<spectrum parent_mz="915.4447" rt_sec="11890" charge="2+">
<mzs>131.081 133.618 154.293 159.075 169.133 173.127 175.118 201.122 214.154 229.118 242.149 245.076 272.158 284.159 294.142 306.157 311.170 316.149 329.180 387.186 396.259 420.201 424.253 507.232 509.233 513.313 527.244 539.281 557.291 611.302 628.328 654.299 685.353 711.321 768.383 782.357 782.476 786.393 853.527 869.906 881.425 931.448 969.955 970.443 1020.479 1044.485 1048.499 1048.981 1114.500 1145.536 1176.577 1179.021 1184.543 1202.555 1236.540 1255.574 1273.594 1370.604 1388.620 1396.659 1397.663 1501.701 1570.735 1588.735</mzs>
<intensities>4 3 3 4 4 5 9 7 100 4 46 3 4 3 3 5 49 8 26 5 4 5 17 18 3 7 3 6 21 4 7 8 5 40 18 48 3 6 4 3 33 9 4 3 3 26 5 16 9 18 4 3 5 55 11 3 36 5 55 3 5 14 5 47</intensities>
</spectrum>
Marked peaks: 175.118 is y1, 306.157 is y2, 420.201 is y3, 507.232 is y4, 654.299 is y5, 711.321 is y6, 782.357 is y7, 881.425 is y8, 1044.485 is y9, 1145.536 is y10, 1202.555 is y11, 1273.594 is y12, 1388.620 is y13, 1501.701 is y14, 1588.735 is y15, 242.149 is b2, 329.180 is b3, 557.291 is b5, 628.328 is b6, 685.353 is b7, 786.393 is b8, 1176.577 is b12, 1184.543 is y11-H2O, 1255.574 is y12-H2O, 1370.604 is y13-H2O, 1570.735 is y15-H2O, 311.170 is b3-H2O, 424.253 is b4-H2O, 539.281 is b5-H2O, 768.383 is b8-H2O, 931.448 is b9-H2O, 214.154 is a2, 131.081 is internal GT-CO, 159.075 is internal GT, 173.127 is internal LS-CO, 201.122 is internal LS, 229.118 is internal ID, 316.149 is internal SID, 387.186 is internal SIDA
Match: [+57.0215]-ALSIDAGTYVAGFSNMR
Posterior probability: 0.60
Alternatives: none found

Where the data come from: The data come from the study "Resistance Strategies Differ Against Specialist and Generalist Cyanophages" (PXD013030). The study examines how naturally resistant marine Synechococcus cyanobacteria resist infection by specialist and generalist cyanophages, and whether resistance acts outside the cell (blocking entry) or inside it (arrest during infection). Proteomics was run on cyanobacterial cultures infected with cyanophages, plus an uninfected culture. Digestion enzyme: trypsin. Instrument: Q Exactive, HCD.